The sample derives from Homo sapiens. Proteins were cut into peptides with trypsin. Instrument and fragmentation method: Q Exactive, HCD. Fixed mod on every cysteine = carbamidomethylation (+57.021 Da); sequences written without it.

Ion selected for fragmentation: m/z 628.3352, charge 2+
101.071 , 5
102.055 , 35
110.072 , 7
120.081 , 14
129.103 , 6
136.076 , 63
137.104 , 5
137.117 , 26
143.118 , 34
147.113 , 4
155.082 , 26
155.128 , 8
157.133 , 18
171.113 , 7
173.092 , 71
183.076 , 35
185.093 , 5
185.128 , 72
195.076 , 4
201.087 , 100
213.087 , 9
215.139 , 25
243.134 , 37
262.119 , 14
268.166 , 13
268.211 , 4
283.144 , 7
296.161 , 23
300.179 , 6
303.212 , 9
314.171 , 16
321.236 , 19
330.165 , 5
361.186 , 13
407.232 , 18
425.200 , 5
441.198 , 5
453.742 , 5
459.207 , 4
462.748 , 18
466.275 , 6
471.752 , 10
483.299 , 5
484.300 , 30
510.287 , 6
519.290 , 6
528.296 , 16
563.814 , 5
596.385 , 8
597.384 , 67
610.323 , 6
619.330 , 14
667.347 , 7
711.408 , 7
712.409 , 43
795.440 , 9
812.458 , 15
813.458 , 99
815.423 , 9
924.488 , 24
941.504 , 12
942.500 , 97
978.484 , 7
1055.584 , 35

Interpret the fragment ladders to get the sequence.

With a charge of 2+, the precursor at m/z 628.3352 amounts to 1254.656 Da as a neutral molecule.

y-ion series, C-terminus onward, starting at 19.018 (water plus a proton):
y1 185.128: +166.110 = R(+10.01)
y2 321.236: +136.108 = K(+8.01)
y3 484.300: +163.064 = Y
y4 597.384: +113.084 = L/I
y5 712.409: +115.025 = D
y6 813.458: +101.049 = T
y7 942.500: +129.042 = E
y8 1055.584: +113.084 = L/I
From: last y ion; to: whole peptide (MH+); difference: 200.08 = a gap that fits A + E (order open)

With a proton (1.007) as the starting point, the b ladder from the N-terminus reads:
b2 201.087: +200.080 = a gap that fits A + E (order open)
b3 314.171: +113.084 = L/I

These singly charged ions give only part of the sequence: (200.080 Da)LETDLYK(+8)R(+10). L = Leu or Ile.

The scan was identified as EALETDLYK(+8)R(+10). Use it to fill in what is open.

200.080 = EA (calculated 200.080)
Calculated mass 1254.657 Da; observed 1254.656 Da.

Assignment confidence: 99%
Ions assigned: 201.087: b2, 813.458: y6, 942.500: y7, 185.128: y1, 173.092: a2, 597.384: y4, 136.076: immonium Y, 712.409: y5, 243.134: internal LE, 102.055: a1, 1055.584: y8, 183.076: b2-H2O, 484.300: y3, 215.139: internal LE-CO, 924.488: y7-H2O, 296.161: b3-H2O, 321.236: y2, 462.748: y7-H2O++, 407.232: y6++, 314.171: b3, 528.296: y8++, 619.330: precursor-H2O++, 471.752: y7++, 300.179: internal YK(+8), 519.290: y8-H2O++, 330.165: internal TDL, 425.200: b4-H2O, 563.814: y9++, 459.207: internal LETD